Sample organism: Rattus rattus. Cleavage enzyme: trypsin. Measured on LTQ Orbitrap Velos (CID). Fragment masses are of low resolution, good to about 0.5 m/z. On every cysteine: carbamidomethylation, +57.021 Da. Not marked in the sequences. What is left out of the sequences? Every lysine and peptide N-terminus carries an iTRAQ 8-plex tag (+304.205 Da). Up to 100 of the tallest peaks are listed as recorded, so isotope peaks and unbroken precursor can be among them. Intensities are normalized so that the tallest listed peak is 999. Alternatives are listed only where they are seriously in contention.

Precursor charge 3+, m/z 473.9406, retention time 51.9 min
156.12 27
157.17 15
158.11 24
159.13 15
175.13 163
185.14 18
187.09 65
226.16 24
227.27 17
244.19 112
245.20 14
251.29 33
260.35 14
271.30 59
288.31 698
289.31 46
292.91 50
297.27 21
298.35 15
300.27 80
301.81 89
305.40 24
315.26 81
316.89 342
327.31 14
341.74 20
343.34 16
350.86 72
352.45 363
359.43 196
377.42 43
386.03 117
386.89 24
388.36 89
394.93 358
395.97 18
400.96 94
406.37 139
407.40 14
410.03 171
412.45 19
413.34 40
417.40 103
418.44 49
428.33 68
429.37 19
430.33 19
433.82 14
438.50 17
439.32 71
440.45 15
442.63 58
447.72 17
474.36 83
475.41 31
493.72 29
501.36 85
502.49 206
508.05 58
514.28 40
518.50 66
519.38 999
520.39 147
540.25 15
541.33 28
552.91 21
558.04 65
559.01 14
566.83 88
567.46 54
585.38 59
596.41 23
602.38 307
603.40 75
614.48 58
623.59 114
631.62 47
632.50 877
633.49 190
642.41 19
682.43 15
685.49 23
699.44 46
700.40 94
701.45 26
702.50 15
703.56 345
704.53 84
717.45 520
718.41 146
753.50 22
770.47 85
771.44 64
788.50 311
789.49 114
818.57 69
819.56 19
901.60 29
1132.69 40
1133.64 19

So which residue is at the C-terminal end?
Arginine, i.e. R.

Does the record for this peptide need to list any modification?
No modifications to list.

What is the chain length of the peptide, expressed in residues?
Peptide length = 10 residues.

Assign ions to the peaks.
175.13 → y1
271.30 → y2-NH3
288.31 → y2
301.81 → y5²⁺
316.89 → b3²⁺
352.45 → b4²⁺
359.43 → y6²⁺
394.93 → y7²⁺
400.96 → b5-H2O²⁺
406.37 → b1
407.40 → b1+i
410.03 → b5²⁺
417.40 → y3
501.36 → b2-H2O
502.49 → b7²⁺
508.05 → y9²⁺
519.38 → b2
520.39 → b2+i
566.83 → b8²⁺
585.38 → y5-NH3
602.38 → y5
603.40 → y5+i
623.59 → b9²⁺
632.50 → b3
633.49 → b3+i
685.49 → b4-H2O
699.44 → y6-H2O
700.40 → y6-NH3
701.45 → y6-NH3+i
703.56 → b4
704.53 → b4+i
717.45 → y6
718.41 → y6+i
770.47 → y7-H2O
788.50 → y7
789.49 → y7+i
818.57 → b5
819.56 → b5+i
901.60 → y8
1132.69 → b8
1133.64 → b8+i

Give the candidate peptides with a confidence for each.
1. TLLADQGEIR (99%)

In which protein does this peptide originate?
Metastasis-associated gene family, member 2 (Mta2, B2GV01, Rattus norvegicus), residues 139 to 148.

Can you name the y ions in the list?
y1, y2, y3, y5, y6, y7, y8 and y9.

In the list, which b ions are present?
b1, b2, b3, b4, b5, b7, b8 and b9.

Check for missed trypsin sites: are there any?
No missed sites.